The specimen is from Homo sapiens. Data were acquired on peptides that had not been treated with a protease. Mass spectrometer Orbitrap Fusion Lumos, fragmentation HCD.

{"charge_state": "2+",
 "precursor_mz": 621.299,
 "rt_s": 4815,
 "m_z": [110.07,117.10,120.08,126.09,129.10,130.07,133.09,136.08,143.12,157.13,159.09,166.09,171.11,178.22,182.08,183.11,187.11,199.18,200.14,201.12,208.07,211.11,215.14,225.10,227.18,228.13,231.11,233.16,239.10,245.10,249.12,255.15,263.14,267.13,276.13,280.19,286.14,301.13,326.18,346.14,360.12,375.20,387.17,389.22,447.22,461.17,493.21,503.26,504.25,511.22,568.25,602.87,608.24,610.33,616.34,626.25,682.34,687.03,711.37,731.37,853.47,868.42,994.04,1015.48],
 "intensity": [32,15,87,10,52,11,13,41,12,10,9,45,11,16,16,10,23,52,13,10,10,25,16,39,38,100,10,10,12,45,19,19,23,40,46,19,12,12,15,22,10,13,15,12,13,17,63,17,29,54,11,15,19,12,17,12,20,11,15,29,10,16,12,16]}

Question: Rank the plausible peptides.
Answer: VQFQIDPM(ox)TF (0.99)

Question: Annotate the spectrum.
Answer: 120.08 is immonium F, 166.09 is y1, 200.14 is a2, 211.11 is b2-NH3, 228.13 is b2, 249.12 is y2-H2O, 267.13 is y2, 346.14 is PM(ox)T internal, 360.12 is DPM(ox) internal, 375.20 is b3, 389.22 is FQI internal, 447.22 is y4-CH4SO, 461.17 is DPM(ox)T internal, 493.21 is y4-H2O, 503.26 is b4, 504.25 is FQID internal, 511.22 is y4, 608.24 is y5-H2O, 616.34 is b5, 626.25 is y5, 731.37 is b6

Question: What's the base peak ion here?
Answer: You are looking at b2 at m/z 228.13, which corresponds to the first 2 residues (VQ), charge 1+.

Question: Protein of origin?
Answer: 3'-5' exoribonuclease HELZ2 (HELZ2, Q9BYK8), residues 716 to 725.